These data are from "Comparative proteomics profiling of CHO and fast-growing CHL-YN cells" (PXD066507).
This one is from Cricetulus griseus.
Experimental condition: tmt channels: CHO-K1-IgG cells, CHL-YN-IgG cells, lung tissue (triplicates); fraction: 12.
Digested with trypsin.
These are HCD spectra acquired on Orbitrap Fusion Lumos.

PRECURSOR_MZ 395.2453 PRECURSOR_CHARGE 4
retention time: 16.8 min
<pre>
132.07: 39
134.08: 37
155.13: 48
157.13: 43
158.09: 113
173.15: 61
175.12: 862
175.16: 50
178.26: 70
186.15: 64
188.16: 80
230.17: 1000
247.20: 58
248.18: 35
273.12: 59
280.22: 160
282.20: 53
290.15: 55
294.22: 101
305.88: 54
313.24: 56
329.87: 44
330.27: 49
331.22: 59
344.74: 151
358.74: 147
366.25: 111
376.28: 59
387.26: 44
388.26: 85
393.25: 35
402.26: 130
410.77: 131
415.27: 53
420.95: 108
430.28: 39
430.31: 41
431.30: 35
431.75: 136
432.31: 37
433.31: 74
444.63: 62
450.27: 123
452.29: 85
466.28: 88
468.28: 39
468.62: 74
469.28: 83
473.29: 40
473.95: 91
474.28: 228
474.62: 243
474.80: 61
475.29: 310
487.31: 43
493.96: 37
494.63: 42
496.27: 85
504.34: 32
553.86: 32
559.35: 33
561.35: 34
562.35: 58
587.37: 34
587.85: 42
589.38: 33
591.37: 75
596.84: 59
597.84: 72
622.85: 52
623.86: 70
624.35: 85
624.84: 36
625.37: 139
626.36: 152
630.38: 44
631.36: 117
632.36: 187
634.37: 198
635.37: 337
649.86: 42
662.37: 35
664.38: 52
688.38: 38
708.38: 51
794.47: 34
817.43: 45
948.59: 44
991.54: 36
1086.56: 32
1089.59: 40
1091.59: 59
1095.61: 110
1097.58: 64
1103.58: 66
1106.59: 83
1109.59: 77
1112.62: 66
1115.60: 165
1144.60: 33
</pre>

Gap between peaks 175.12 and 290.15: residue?
The separation is 115.03, consistent with aspartate (D) at residue mass 115.03.

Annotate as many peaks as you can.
[(230.17, "cleaved tag"), (175.12, "y1"), (358.74, "b2++"), (431.75, "y5++"), (402.26, "b3++"), (158.09, "y1-NH3"), (294.22, "b1++"), (466.28, "b4++"), (496.27, "y6++"), (468.62, "b6+++"), (273.12, "y2-NH3"), (290.15, "y2"), (630.38, "y3-NH3"), (430.28, "b5+++"), (688.38, "int(SQK[TMT6plex]D)"), (991.54, "y6"), (393.25, "b3-H2O++")]

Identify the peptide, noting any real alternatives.
[TMT6plex]-K[TMT6plex]ESQK[TMT6plex]DR
ID confidence: 98%

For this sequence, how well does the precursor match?
Theoretical m/z 395.2449; mass error +1.0 ppm.